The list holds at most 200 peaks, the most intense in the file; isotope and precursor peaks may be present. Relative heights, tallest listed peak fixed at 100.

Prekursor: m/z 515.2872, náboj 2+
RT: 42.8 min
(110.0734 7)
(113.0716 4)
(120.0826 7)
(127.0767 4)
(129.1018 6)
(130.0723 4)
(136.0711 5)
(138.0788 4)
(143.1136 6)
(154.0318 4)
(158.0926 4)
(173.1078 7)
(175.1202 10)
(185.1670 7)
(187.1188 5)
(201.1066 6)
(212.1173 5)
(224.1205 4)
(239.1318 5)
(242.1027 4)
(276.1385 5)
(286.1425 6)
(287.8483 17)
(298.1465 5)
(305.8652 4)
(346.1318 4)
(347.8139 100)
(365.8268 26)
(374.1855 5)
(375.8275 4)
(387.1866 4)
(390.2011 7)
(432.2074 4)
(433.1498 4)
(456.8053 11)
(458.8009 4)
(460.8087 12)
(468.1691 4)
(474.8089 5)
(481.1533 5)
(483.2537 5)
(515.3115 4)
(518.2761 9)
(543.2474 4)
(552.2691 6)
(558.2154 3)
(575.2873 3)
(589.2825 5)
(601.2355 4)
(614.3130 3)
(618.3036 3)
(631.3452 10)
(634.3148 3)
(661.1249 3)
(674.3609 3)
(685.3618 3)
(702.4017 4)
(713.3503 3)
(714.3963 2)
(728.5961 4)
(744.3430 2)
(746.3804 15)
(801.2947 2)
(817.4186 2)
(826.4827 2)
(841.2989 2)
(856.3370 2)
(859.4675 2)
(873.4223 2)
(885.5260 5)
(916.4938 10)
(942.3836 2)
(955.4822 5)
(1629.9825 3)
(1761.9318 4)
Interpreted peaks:
ion	m/z
y7	746.38
y1	175.12
y6	631.35
y9	916.49
y5	518.28
y1-NH3	158.09
y8	859.47
Proposed sequence: LGIDLQGGTR
Estimated probability: 0.90
Close rivals: n/a
Chemical formula: C43H76N14O15
Precursor error: -1.6 ppm
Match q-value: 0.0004
Organism: Corynebacterium glutamicum
Neutral mass: 1028.560 Da

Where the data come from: Taxon: Corynebacterium glutamicum ATCC 13032. Conditions of this sample: strain: ATCC 13032; genotype: wild type; material: cells; medium: glucose minimal medium; time: late exponential phase; treatment: regular iron; dose: 36 µM iron. Proteins were digested with trypsin. The instrument in this experiment was TripleTOF 6600.